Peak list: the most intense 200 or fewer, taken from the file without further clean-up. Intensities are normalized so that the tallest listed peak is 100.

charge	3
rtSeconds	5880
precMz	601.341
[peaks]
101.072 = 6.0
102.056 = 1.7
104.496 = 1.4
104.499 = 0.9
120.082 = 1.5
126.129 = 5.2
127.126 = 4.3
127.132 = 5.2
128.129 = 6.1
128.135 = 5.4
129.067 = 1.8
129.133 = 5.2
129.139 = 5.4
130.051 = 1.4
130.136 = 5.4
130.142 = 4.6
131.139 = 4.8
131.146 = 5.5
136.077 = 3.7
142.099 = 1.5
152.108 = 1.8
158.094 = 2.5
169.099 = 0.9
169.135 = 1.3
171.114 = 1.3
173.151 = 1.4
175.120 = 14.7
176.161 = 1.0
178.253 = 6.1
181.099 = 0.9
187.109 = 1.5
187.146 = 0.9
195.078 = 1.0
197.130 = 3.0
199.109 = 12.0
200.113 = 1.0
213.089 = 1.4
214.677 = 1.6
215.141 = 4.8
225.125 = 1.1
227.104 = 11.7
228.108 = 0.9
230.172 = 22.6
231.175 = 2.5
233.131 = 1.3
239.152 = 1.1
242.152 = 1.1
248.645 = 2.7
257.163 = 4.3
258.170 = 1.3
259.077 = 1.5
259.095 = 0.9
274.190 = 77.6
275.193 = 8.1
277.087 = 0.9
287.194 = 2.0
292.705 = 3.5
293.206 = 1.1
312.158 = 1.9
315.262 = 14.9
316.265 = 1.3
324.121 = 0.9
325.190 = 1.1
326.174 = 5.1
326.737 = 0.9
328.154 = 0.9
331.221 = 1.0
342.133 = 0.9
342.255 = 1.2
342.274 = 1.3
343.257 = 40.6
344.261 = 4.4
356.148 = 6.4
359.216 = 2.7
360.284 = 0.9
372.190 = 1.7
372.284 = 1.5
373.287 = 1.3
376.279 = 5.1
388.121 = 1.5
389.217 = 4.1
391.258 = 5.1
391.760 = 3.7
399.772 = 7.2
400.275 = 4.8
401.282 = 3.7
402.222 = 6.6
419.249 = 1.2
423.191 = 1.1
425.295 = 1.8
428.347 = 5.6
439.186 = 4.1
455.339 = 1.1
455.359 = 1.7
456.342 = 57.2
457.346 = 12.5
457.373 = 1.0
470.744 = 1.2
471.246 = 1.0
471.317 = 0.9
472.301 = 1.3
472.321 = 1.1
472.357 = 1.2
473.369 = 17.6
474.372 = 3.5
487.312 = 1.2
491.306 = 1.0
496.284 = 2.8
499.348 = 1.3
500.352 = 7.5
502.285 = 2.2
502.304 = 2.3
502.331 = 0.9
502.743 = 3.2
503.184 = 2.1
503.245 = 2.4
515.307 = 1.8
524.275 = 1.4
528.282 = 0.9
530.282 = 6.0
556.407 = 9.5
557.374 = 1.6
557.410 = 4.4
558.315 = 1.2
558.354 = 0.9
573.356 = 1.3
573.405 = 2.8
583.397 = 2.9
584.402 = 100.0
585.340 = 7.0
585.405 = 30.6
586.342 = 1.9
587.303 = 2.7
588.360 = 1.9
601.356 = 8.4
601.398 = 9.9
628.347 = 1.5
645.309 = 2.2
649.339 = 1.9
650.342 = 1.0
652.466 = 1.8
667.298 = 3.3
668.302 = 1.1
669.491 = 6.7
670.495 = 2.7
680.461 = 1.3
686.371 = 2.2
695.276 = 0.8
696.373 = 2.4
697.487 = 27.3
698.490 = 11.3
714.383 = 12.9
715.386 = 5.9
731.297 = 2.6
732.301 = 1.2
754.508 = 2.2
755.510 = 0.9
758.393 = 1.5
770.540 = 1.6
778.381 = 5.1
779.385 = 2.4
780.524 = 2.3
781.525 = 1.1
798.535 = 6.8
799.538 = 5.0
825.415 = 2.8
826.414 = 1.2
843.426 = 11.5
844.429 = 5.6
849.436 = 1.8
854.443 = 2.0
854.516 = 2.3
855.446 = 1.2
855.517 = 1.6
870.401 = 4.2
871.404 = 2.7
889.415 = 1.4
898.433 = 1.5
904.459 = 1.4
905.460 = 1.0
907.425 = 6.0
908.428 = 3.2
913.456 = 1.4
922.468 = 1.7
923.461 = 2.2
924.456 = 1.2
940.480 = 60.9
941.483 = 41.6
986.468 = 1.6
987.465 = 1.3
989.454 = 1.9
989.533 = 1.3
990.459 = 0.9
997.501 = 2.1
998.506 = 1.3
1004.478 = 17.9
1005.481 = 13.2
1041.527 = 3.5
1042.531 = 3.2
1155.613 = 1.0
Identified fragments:
  175.120 y1+
  274.190 y2+
  389.217 y3+
  502.304 y4+
  649.339 y5+
  778.381 y6+
  907.425 y7+
  1004.478 y8+
  502.743 y8++
  343.257 b1+
  456.342 b2+
  584.402 b3+
  697.487 b4+
  798.535 b5+
  158.094 y1-NH3+
  257.163 y2-NH3+
  372.190 y3-NH3+
  585.340 y5-CH4SO+
  714.383 y6-CH4SO+
  843.426 y7-CH4SO+
  889.415 y7-H2O+
  940.480 y8-CH4SO+
  986.468 y8-H2O+
  470.744 y8-CH4SO++
  1041.527 y9-CH4SO+
  680.461 b4-NH3+
  780.524 b5-H2O+
  315.262 a1+
  428.347 a2+
  556.407 a3+
  669.491 a4+
  770.540 a5+
  171.114 TP-CO internal
  181.099 TP-H2O internal
  187.146 IT-CO internal
  197.130 IT-H2O internal
  199.109 TP internal
  215.141 IT internal
  227.104 PE internal
  242.152 IQ internal
  259.077 EM(ox)-H2O internal
  259.095 EE internal
  277.087 EM(ox) internal
  328.154 TPE internal
  356.148 PEE internal
  503.184 PEEM(ox) internal
  731.297 PEEM(ox)LD internal
  101.072 imm. Q
  102.056 imm. E
  230.172 tag ion
  126.129 reporter
  127.126 reporter
  127.132 reporter
  128.129 reporter
  128.135 reporter
  129.133 reporter
  129.139 reporter
  130.136 reporter
  130.142 reporter
  131.139 reporter
  131.146 reporter
  200.113 TP internal isotope
  228.108 PE internal isotope
  231.175 tag ion isotope
  275.193 y2+ isotope
  316.265 a1+ isotope
  344.261 b1+ isotope
  457.346 b2+ isotope
  471.246 y8-CH4SO++ isotope
  503.245 y8++ isotope
  557.410 a3+ isotope
  585.405 b3+ isotope
  586.342 y5-CH4SO+ isotope
  650.342 y5+ isotope
  670.495 a4+ isotope
  698.490 b4+ isotope
  715.386 y6-CH4SO+ isotope
  732.301 PEEM(ox)LD internal isotope
  779.385 y6+ isotope
  781.525 b5-H2O+ isotope
  799.538 b5+ isotope
  844.429 y7-CH4SO+ isotope
  908.428 y7+ isotope
  941.483 y8-CH4SO+ isotope
  987.465 y8-H2O+ isotope
  1005.481 y8+ isotope
  1042.531 y9-CH4SO+ isotope
Plausible peptides:
  (tmt)-IIQITPEEM(ox)LDVR - near certain, 99%
Mods: a TMT 6/10/11-plex tag on the N-terminus and oxidation on M9; Elemental formula: C76[13C]4H137N18[15N]O25S; Monoisotopic mass: 1800.9858 Da; Intensity explained: 76%; Cleavages seen: 12 of 12; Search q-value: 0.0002; From protein: ABC transporter related (Dhaf_1560, B8FP85); Taxon: Desulfitobacterium hafniense; Neutral mass: 1801.001 Da

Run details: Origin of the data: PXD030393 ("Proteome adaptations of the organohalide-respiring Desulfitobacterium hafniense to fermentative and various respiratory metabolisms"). The biological material was derived from Desulfitobacterium hafniense DCB-2. Sample conditions: strain: DCB-2; material: cells; extract: OFF-Gel peptide fraction; fraction: 01. The enzyme used for digestion was trypsin. Run on Orbitrap Fusion Lumos, fragmented with HCD.